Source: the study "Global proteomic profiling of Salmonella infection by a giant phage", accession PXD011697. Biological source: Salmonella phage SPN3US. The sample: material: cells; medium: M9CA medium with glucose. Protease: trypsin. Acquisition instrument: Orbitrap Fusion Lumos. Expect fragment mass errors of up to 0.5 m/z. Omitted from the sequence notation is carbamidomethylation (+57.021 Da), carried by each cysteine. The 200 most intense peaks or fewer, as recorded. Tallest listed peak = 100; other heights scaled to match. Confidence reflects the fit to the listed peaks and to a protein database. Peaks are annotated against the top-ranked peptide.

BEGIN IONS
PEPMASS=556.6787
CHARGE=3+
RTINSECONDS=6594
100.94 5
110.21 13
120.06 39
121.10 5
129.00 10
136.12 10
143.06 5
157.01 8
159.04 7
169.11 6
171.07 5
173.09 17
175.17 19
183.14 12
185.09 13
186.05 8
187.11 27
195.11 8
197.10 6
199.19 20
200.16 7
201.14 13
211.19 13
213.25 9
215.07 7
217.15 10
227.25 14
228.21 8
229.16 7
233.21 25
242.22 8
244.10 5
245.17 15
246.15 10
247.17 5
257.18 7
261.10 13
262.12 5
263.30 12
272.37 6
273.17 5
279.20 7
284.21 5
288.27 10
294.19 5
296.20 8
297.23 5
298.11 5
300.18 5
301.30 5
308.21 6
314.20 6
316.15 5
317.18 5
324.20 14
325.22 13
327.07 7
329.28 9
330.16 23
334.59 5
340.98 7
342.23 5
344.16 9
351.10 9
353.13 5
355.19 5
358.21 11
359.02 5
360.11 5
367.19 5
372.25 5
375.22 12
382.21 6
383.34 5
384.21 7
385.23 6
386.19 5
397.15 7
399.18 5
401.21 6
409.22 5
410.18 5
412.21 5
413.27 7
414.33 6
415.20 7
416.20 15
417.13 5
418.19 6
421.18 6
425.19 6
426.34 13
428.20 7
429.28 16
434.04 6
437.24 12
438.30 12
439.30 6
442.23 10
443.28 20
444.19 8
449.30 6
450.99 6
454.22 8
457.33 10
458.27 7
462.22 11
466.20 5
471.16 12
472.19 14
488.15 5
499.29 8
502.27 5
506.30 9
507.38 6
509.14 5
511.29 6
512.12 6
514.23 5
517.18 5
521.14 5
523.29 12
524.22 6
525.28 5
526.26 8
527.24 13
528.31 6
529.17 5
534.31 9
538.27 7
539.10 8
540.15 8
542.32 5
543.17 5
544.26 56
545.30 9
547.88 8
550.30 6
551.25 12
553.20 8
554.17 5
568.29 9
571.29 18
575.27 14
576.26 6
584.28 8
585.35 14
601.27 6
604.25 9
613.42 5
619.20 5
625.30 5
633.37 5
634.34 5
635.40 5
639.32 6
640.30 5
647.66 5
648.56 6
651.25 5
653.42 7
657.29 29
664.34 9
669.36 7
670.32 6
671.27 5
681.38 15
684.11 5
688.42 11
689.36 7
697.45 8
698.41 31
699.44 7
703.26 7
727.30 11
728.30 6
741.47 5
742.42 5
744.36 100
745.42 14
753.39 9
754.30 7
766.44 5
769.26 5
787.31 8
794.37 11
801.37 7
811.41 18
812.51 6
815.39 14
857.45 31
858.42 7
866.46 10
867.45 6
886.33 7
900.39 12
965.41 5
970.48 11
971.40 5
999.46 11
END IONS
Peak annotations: 120.06 immonium F | 175.17 y1 | 261.10 b2 | 288.27 y2 | 329.28 y5^2 | 375.22 b3 | 416.20 y3 | 417.13 y3 iso1 | 429.28 y7^2 | 472.19 b4 | 506.30 b9^2 | 527.24 y4-NH3 | 544.26 y4 | 545.30 y4 iso1 | 568.29 b5-NH3 | 585.35 b5 | 657.29 y5 | 681.38 b6-NH3 | 698.41 b6 | 699.44 b6 iso1 | 744.36 y6 | 745.42 y6 iso1 | 811.41 b7 | 812.51 b7 iso1 | 857.45 y7 | 858.42 y7 iso1 | 970.48 y8 | 971.40 y8 iso1
Assignment: FLNPLLLISLQQIR
Estimated confidence: 99%
Mods: none; Explained intensity: 29%; Bond coverage: 12 of 13; Organism: Salmonella phage; Measured neutral mass: 1667.014 Da